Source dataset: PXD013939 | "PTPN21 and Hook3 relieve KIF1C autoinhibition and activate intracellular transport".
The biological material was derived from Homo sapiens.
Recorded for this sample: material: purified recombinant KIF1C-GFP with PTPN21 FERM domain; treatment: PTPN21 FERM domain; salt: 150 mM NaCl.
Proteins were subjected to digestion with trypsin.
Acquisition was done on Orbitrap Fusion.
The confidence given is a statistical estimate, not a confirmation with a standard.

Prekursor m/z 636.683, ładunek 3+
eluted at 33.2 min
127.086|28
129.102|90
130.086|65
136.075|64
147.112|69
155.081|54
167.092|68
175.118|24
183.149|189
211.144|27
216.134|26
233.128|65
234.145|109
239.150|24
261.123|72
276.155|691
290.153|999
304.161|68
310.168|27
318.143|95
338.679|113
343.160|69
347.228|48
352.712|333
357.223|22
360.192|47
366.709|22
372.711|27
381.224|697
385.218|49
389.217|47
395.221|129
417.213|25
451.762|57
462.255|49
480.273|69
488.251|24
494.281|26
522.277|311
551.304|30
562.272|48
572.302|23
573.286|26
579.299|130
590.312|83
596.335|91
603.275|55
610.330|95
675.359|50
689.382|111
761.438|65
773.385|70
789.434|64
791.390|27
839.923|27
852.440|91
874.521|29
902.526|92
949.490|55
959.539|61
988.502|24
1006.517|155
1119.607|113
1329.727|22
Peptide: VREH[Carbamidomethyl]PILGPYVQDLSK
Estimated probability: 85%
Other possibilities: none in contention
PTMs: carbamidomethylation on H4
Molecular formula: C86H138N24O25
Monoisotopic mass: 1907.0265 Da
Matched intensity: 61%
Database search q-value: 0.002
Organism: Homo sapiens
Stretches of unproven order: V1-E3
Annotation: 127.086 -> int(GP-CO) | 129.102 -> y1-H2O | 130.086 -> y1-NH3 | 136.075 -> imm. Y | 147.112 -> y1 | 155.081 -> int(GP) | 183.149 -> int(PI-CO) | 211.144 -> int(PI) | 216.134 -> y2-H2O | 233.128 -> int(PY-CO) | 234.145 -> y2 | 239.150 -> b2-NH3 | 261.123 -> int(PY) | 290.153 -> b4²⁺ | 318.143 -> int(GPY) | 338.679 -> b5²⁺ | 343.160 -> int(VQD) | 347.228 -> y3 | 357.223 -> a3 | 360.192 -> int(PYV) | 385.218 -> b3 | 395.221 -> b6²⁺ | 417.213 -> int(GPYV) | 451.762 -> b7²⁺ | 462.255 -> y4 | 480.273 -> b8²⁺ | 488.251 -> int(PYVQ) | 551.304 -> y10-H2O²⁺ | 562.272 -> b4-NH3 | 572.302 -> y5-H2O | 573.286 -> y5-NH3 | 579.299 -> b4 | 590.312 -> y5 | 603.275 -> int(PYVQD) | 610.330 -> b10²⁺ | 689.382 -> y6 | 761.438 -> a6 | 789.434 -> b6 | 852.440 -> y7 | 874.521 -> a7 | 902.526 -> b7 | 949.490 -> y8 | 959.539 -> b8 | 988.502 -> y9-H2O | 1006.517 -> y9 | 1119.607 -> y10 | 1329.727 -> y12